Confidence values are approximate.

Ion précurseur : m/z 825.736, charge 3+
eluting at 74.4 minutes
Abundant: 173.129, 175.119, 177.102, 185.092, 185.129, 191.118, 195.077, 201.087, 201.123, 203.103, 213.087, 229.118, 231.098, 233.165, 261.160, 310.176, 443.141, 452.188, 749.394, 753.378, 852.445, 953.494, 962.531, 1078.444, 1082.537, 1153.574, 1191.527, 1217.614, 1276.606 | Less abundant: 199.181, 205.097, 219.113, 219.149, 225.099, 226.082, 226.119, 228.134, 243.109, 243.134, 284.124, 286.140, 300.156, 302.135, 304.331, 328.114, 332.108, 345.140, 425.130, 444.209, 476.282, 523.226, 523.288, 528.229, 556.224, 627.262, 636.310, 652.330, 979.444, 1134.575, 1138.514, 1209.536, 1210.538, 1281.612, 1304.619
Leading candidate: ETDDLAGQHELIAETVTENVYK
Posterior probability: 0.90
Other possibilities: n/a
Chemical formula: C106H167N27O41
Calculated mass: 2474.1813 Da
Explained intensity: 58%
Cleavages seen: 10 of 21
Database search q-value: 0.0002
Explained peaks: 173.13 is int(TV-CO) | 185.13 is int(LA) | 201.09 is int(AE) | 201.12 is int(TV) | 203.10 is a2 | 213.09 is b2-H2O | 229.12 is int(DL) | 231.10 is b2 | 243.13 is int(EL) | 284.12 is int(AET-H2O) | 300.16 is int(DLA) | 302.14 is int(AET) | 310.18 is y2 | 328.11 is b3-H2O | 332.11 is int(TDD) | 345.14 is int(TEN) | 443.14 is b4-H2O | 444.21 is int(VTEN) | 452.19 is int(GQHE) | 523.29 is y4 | 556.22 is b5-H2O | 627.26 is b6-H2O | 652.33 is y5 | 753.38 is y6 | 852.45 is y7 | 953.49 is y8 | 1078.44 is b10-H2O | 1082.54 is y9 | 1153.57 is y10 | 1191.53 is b11-H2O | 1209.54 is b11 | 1304.62 is b12-H2O

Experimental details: Digestion of the proteins employed trypsin. Acquisition was done on Q Exactive.